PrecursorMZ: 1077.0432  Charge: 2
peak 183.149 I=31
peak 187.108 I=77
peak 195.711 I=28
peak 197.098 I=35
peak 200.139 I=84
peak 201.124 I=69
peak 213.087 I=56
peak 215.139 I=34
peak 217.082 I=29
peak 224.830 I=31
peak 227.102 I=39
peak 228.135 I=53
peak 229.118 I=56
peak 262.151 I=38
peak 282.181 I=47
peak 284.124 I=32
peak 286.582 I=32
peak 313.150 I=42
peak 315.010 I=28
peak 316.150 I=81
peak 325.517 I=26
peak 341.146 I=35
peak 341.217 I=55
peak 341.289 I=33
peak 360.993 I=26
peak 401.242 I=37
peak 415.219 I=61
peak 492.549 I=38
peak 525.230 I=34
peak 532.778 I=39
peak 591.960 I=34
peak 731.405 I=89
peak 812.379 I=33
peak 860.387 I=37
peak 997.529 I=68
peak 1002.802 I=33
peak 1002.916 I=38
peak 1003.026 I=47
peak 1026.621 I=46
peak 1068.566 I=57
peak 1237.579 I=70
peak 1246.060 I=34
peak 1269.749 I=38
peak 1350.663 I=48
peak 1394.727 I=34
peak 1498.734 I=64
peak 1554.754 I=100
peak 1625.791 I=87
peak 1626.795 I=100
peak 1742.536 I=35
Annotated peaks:
y2 +SR: 262.15
y6: 731.41
y10: 1237.58
y11 +I: 1350.66
y13 +GF: 1554.75
y14 +A: 1625.79
b2 +VS: 187.11
b4 +LD: 415.22
b3-H2O: 282.18
SLD internal: 316.15
NLI internal: 341.22
y14 M+1: 1626.80
Candidates:
* VSLDIAGFINNYDNLIESR, fairly confident
Chemical formula: C95H149N25O32 | Backbone bonds with an ion: 8 of 18 | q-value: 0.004 | Protein: Ferric siderophore receptor, putative, TonB receptor family (CT1953, Q8KB41) | Position in protein: 659-677 | Protein's organism: Chlorobaculum tepidum | Measured neutral mass: 2152.072 Da | Order not fixed by the main ion series: V1-S2, L3-D4, G7-F8, N10-D13, N14-E17, S18-R19

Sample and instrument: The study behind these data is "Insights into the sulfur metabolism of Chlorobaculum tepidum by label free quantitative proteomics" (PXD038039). The specimen is from Chlorobaculum tepidum TLS. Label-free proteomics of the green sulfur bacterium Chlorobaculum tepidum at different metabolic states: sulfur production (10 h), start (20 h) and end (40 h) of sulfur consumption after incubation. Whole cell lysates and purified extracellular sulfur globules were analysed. The sample: material: whole cell lysate; time: 20 hours post incubation. Cleavage enzyme: trypsin. The peptide ions were fragmented by HCD.